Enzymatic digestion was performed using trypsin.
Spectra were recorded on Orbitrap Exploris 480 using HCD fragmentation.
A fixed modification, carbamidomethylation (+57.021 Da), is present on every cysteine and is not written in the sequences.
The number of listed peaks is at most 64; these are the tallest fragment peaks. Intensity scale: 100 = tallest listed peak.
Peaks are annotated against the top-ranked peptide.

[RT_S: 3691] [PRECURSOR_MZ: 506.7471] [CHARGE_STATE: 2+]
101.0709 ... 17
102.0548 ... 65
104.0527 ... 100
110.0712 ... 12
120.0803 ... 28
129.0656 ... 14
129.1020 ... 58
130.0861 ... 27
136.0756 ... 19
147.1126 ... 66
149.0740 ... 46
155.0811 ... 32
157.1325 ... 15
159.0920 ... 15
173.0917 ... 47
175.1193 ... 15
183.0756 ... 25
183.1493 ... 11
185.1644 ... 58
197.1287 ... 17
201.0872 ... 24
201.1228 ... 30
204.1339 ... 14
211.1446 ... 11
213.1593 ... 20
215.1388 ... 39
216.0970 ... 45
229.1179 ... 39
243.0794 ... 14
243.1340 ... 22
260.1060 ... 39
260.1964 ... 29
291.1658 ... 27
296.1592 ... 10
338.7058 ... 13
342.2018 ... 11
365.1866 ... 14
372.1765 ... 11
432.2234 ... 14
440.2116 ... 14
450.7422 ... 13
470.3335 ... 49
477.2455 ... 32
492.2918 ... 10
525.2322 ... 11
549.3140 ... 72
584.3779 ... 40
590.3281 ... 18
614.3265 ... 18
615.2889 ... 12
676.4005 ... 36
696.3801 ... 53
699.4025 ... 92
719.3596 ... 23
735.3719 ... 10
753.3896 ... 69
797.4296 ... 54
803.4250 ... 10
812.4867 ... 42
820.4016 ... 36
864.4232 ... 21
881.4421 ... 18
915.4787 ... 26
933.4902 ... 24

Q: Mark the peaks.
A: {"y1 +K": 147.1126, "y2 +G": 204.1339, "y3 +S": 291.1658, "y4 +W": 477.2455, "y5 +L": 590.3281, "y6 +Y": 753.3896, "y7 +Q": 881.4421, "b2 +MQ": 260.1060, "y1-H2O": 129.1020, "y1-NH3": 130.0861, "y7-NH3": 864.4232, "y7-H2O++": 432.2234, "b2-NH3": 243.0794, "imm. Q": 101.0709, "imm. M": 104.0527, "imm. Y": 136.0756, "imm. W": 159.0920}

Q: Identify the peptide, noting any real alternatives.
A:
  MQYLWSGK, probability 0.99
Likely co-fragmented peptide: TNTFGAVFR (2+), giving y1 175.1193, b2 216.0970, y4 492.2918, y5 549.3140, y6 696.3801, y7 797.4296